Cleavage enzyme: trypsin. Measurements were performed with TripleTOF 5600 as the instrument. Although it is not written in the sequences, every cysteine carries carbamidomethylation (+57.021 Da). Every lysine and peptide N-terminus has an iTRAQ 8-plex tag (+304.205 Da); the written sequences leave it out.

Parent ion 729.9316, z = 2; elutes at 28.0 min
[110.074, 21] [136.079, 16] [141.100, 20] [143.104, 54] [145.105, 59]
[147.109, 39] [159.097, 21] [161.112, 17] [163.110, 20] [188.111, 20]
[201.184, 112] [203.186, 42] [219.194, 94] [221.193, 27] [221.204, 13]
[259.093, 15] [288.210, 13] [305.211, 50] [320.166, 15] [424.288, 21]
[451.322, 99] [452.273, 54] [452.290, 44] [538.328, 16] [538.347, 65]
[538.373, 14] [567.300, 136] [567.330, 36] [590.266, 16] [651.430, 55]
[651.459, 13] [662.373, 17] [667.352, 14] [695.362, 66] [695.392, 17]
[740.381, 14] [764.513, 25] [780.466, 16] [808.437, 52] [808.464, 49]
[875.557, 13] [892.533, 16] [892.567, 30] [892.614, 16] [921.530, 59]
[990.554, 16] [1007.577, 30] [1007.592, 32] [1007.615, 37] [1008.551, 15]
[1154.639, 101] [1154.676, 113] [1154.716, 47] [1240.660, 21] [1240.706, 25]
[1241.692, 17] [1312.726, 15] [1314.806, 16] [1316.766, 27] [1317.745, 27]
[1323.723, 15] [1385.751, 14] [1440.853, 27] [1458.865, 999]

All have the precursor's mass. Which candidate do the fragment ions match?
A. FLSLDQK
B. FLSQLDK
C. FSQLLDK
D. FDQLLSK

Choose D, FDQLLSK. Matched ions (b and y): 4 for A, 5 for B, 5 for C and 12 for D.

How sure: 95%
Assignments: 305.211 intact tag, 424.288 a1, 451.322 y1, 452.273 b1, 538.347 y2, 567.300 b2, 651.430 y3, 695.362 b3, 764.513 y4, 808.464 b4, 875.557 y5-NH3, 892.567 y5, 921.530 b5, 990.554 b6-H2O, 1007.615 y6, 1008.551 b6, 1458.865 parent